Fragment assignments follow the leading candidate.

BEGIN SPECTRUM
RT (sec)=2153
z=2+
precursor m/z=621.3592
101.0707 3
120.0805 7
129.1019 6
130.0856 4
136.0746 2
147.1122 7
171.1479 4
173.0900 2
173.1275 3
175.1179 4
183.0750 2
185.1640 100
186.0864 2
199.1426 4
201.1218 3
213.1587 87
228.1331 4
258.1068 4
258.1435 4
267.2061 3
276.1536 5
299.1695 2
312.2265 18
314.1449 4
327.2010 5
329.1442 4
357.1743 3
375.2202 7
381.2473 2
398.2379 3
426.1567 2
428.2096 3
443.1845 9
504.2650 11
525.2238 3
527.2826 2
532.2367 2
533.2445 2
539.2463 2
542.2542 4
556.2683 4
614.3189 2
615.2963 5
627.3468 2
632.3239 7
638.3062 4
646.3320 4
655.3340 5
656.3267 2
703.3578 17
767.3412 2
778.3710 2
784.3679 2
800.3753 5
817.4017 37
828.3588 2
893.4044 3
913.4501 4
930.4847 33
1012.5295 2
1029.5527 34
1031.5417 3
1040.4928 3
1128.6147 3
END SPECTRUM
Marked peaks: y(1) (147.1122); y(2) (276.1536); y(3) (375.2202); y(4) (504.2650); y(5) (632.3239); y(6) (703.3578); y(7) (817.4017); y(8) (930.4847); y(9) (1029.5527); y(10) (1128.6147); b(2) (213.1587); b(3) (312.2265); y(1)-H2O (129.1019); y(1)-NH3 (130.0856); y(2)-H2O (258.1435); y(5)-NH3 (615.2963); y(7)-NH3 (800.3753); y(8)-NH3 (913.4501); y(9)-NH3 (1012.5295); a(2) (185.1640); int(VV-CO) (171.1479); int(NA) (186.0864); int(VV) (199.1426); int(LN) (228.1331); int(QE) (258.1068); int(LNA) (299.1695); int(NAQ) (314.1449); int(VLN) (327.2010); int(AQE) (329.1442); int(QEV) (357.1743); int(VLNA) (398.2379); int(AQEV) (428.2096); int(NAQE) (443.1845); imm(Q) (101.0707)
Sequences that fit:
1) LVVLNAQEVEK (confidence 0.99)
PTMs: none; Calculated monoisotopic mass: 1240.7027 Da; Share of listed intensity explained: 84%

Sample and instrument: The digestion used trypsin. MS used: Q Exactive HF-X.